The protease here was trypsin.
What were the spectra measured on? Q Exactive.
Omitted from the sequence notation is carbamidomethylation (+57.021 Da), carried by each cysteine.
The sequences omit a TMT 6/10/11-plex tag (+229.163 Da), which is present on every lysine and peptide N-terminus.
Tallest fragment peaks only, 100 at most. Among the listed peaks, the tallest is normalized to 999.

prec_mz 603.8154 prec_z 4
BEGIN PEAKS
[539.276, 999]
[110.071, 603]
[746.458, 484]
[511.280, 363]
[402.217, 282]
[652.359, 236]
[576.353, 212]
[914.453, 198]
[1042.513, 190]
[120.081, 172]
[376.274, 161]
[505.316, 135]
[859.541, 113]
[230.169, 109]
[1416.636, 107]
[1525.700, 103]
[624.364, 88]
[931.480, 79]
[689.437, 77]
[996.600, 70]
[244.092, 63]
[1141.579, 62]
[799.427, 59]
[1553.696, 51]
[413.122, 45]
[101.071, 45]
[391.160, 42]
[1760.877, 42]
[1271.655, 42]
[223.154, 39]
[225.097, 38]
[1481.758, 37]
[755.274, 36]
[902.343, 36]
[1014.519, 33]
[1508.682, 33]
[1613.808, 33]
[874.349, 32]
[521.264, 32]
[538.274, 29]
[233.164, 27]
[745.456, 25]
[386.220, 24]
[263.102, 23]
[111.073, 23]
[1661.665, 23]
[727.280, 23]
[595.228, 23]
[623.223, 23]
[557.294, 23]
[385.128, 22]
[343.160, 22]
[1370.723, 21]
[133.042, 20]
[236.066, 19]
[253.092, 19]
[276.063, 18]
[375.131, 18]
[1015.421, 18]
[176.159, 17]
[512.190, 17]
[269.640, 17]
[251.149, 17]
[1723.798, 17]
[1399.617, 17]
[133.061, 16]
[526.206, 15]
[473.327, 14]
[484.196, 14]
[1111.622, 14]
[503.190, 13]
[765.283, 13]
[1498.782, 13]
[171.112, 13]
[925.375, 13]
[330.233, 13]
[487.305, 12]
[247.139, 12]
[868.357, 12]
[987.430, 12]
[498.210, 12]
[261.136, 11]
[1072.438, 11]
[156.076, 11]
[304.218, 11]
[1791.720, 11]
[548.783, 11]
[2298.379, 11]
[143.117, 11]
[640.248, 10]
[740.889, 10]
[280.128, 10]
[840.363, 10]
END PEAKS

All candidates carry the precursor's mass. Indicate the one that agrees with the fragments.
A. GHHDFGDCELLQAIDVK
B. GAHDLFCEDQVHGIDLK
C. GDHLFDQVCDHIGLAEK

Best fit: C

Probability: 0.99
Peak identities: 376.27 (y1), 505.32 (y2), 576.35 (y3), 689.44 (y4), 746.46 (y5), 859.54 (y6), 996.60 (y7), 1111.62 (y8), 1271.66 (y9), 1370.72 (y10), 1498.78 (y11), 1613.81 (y12), 1760.88 (y13), 402.22 (b2), 539.28 (b3), 652.36 (b4), 799.43 (b5), 914.45 (b6), 1042.51 (b7), 1141.58 (b8), 1416.64 (b10), 1553.70 (b11), 1723.80 (b13), 487.31 (y2-H2O), 1481.76 (y11-NH3), 740.89 (y11-H2O(2+)), 521.26 (b3-H2O), 261.14 (b3-H2O(2+)), 1399.62 (b10-NH3), 511.28 (a3), 624.36 (a4), 1014.52 (a7), 1525.70 (a11), 143.12 (internal IG-CO), 171.11 (internal IG), 223.15 (internal HL-CO), 225.10 (internal DH-CO), 244.09 (internal DQ), 251.15 (internal HL), 253.09 (internal DH), 263.10 (internal FD), 276.06 (internal CD), 343.16 (internal DQV), 375.13 (internal VCD), 391.16 (internal FDQ), 413.12 (internal CDH), 503.19 (internal DQVC), 512.19 (internal VCDH), 526.21 (internal CDHI), 101.07 (Q immonium), 110.07 (H immonium), 120.08 (F immonium), 133.04 (C(cam) immonium), 230.17 (whole tag), 111.07 (H immonium isotope)